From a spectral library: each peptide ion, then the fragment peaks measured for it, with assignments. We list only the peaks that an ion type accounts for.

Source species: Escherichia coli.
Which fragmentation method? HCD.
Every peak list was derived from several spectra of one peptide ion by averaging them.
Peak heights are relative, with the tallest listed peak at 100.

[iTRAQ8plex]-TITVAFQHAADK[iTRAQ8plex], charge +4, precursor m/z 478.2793
- 101.072 (27) "immonium Q";
- 110.072 (100) "immonium H";
- 272.165 (8) "internal-TVA";
- 305.211 (39) "intact tag";
- 406.259 (50) "b1";
- 413.196 (5) "internal-FQH";
- 423.242 (27) "y5^2";
- 451.318 (46) "y1";
- 484.234 (6) "internal-AFQH";
- 491.347 (5) "a2";
- 501.331 (8) "b2-H2O";
- 519.345 (20) "b2";
- 566.345 (13) "y2";
- 596.325 (15) "y8^2";
- 602.382 (24) "b3-H2O";
- 620.391 (13) "b3";
- 637.382 (27) "y3";
- 645.863 (4) "y9^2";
- 708.421 (28) "y4";
- 845.478 (14) "y5"
P(correct): 0.99

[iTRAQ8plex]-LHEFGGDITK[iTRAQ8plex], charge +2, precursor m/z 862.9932
- 110.072 (39) "immonium H";
- 305.210 (63) "intact tag";
- 306.218 (6) "intact tag 13C";
- 390.301 (21) "a1";
- 418.295 (100) "b1";
- 451.317 (66) "y1";
- 527.359 (21) "a2";
- 530.775 (12) "b7^2";
- 552.365 (33) "y2";
- 555.354 (35) "b2";
- 654.360 (7) "y9^2";
- 656.406 (9) "a3";
- 665.451 (20) "y3";
- 666.463 (7) "y3 13C";
- 684.398 (36) "b3";
- 831.466 (15) "b4";
- 888.490 (8) "b5";
- 894.518 (15) "y6";
- 1041.590 (17) "y7";
- 1060.540 (34) "b7";
- 1170.631 (13) "y8";
- 1173.615 (11) "b8";
- 1256.675 (5) "b9-H2O";
- 1257.686 (7) "b9-H2O 13C";
- 1307.694 (24) "y9"
P(correct): 0.99

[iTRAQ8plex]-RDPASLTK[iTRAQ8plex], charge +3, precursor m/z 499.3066
- 231.159 (17) "b1^2";
- 288.672 (100) "b2^2";
- 305.210 (48) "intact tag";
- 328.687 (7) "b3-NH3^2";
- 372.718 (16) "b4^2";
- 407.228 (21) "b5-H2O^2";
- 416.232 (37) "b5^2";
- 451.316 (79) "y1";
- 461.307 (11) "b1";
- 472.776 (14) "b6^2";
- 493.300 (9) "precursor-H2O^3";
- 514.295 (8) "b7-H2O^2";
- 523.305 (8) "b7^2";
- 552.364 (35) "y2";
- 559.312 (42) "b2-NH3";
- 576.340 (24) "b2";
- 744.435 (8) "b4";
- 752.484 (9) "y4";
- 813.458 (14) "b5-H2O";
- 814.450 (8) "b5-NH3";
- 916.544 (9) "a6";
- 920.571 (10) "y6";
- 944.541 (8) "b6"
P(correct): 0.99

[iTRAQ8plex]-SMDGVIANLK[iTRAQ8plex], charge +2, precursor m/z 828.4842
- 104.054 (9) "immonium M";
- 299.174 (7) "internal-IAN";
- 305.211 (48) "intact tag";
- 392.242 (42) "b1";
- 451.318 (100) "y1";
- 495.292 (8) "a2";
- 523.285 (14) "b2";
- 564.405 (16) "y2";
- 638.313 (56) "b3";
- 678.448 (17) "y3";
- 695.331 (44) "b4";
- 749.487 (23) "y4";
- 766.409 (32) "a5";
- 794.403 (74) "b5";
- 819.973 (9) "precursor-NH3^2";
- 862.572 (16) "y5";
- 907.489 (38) "b6";
- 978.525 (22) "b7";
- 1018.661 (20) "y7";
- 1092.573 (29) "b8";
- 1133.691 (6) "y8";
- 1205.651 (11) "b9";
- 1206.639 (8) "b9 13C";
- 1264.710 (6) "y9"
P(correct): 0.99

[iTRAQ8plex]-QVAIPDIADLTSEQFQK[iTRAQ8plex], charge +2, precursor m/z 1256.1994
- 213.088 (3) "internal-PD";
- 305.210 (15) "intact tag";
- 326.173 (4) "internal-IPD";
- 397.212 (2) "internal-AIPD";
- 405.273 (7) "a1";
- 433.271 (72) "b1";
- 451.317 (23) "y1";
- 504.344 (8) "a2";
- 512.236 (7) "internal-PDIAD";
- 532.341 (41) "b2";
- 562.346 (4) "y2-NH3";
- 575.381 (8) "a3";
- 579.380 (6) "y2";
- 603.377 (100) "b3";
- 688.466 (10) "a4";
- 716.463 (69) "b4";
- 726.443 (10) "y3";
- 854.499 (6) "y4";
- 928.544 (7) "b6";
- 983.549 (2) "y5";
- 1070.572 (3) "y6";
- 1171.641 (2) "y7";
- 1227.675 (3) "b9";
- 1284.692 (7) "y8";
- 1777.930 (2) "y13-H2O";
- 1778.893 (3) "y13-NH3";
- 1795.945 (25) "y13";
- 1980.011 (3) "y15"
P(correct): 0.99

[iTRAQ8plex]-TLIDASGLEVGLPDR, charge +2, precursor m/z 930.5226
- 102.056 (6) "immonium E";
- 158.094 (8) "y1-NH3";
- 175.120 (100) "y1";
- 305.210 (23) "intact tag";
- 326.174 (7) "internal-LPD";
- 370.173 (27) "y3-NH3";
- 387.201 (28) "y3";
- 406.259 (45) "b1";
- 491.349 (13) "a2";
- 501.337 (12) "b2-H2O";
- 519.343 (32) "b2";
- 557.307 (12) "y5";
- 632.433 (15) "b3";
- 656.375 (23) "y6";
- 747.456 (25) "b4";
- 785.420 (5) "y7";
- 818.492 (8) "b5";
- 905.529 (3) "b6";
- 921.521 (12) "precursor-H2O^2";
- 922.024 (15) "precursor-H2O^2 13C";
- 955.530 (9) "y9";
- 962.547 (7) "b7";
- 1042.558 (13) "y10";
- 1113.595 (52) "y11";
- 1204.671 (6) "b9";
- 1228.623 (33) "y12";
- 1341.704 (21) "y13";
- 1454.794 (25) "y14";
- 1455.792 (25) "y14 13C"
P(correct): 0.99